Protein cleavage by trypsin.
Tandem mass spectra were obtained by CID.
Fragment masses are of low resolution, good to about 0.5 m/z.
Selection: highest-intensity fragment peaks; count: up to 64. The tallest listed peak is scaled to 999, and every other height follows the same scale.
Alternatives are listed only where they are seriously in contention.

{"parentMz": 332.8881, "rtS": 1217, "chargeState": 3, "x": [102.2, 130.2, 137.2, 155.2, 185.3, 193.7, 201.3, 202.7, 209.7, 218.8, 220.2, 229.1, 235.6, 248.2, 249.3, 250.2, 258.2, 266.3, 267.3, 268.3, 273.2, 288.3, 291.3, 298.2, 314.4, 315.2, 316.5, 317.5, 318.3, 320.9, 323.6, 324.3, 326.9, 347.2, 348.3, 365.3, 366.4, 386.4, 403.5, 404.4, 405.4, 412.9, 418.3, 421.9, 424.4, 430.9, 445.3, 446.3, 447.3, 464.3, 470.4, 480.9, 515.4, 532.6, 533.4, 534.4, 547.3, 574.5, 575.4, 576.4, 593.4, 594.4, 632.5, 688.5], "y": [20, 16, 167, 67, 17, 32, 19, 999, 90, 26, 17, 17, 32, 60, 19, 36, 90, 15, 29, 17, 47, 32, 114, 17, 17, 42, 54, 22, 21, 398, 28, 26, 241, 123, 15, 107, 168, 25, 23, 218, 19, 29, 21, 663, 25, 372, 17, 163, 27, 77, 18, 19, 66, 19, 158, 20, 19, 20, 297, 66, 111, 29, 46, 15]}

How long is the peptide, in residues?
8 residues in total.

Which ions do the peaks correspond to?
155.2 is y1 +K[+8.0142] | 291.3 is y2 +K[+8.0142] | 404.4 is y3 +L | 202.7 is y3++ | 533.4 is y4 +E | 267.3 is y4++ | 632.5 is y5 +V | 366.4 is y6++ +V | 430.9 is y7++ +E | 365.3 is b3 +K[+8.0142]EV | 464.3 is b4 +V | 593.4 is b5 +E | 421.9 is b7++ +LK[+8.0142] | 137.2 is y1-H2O | 273.2 is y2-H2O | 386.4 is y3-H2O | 515.4 is y4-H2O | 258.2 is y4-H2O++ | 248.2 is b2-H2O | 347.2 is b3-H2O | 446.3 is b4-H2O | 575.4 is b5-H2O | 326.9 is prec-H2O+++ | 405.4 is y3 isotope | 534.4 is y4 isotope | 594.4 is b5 isotope

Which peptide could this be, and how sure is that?
K[+8.0142]EVVELK[+8.0142]K[+8.0142]
Confidence in the match: firm, 99%
Other possibilities: -

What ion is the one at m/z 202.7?
You are looking at y3++ at m/z 202.7, which corresponds to the last 3 residues (LKK), charge 2+.

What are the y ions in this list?
y1, y2, y3, y4, y5, y6 and y7.

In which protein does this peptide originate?
Small ribosomal subunit protein uS2 (rpsB, A6QGF6), residues 132 to 139.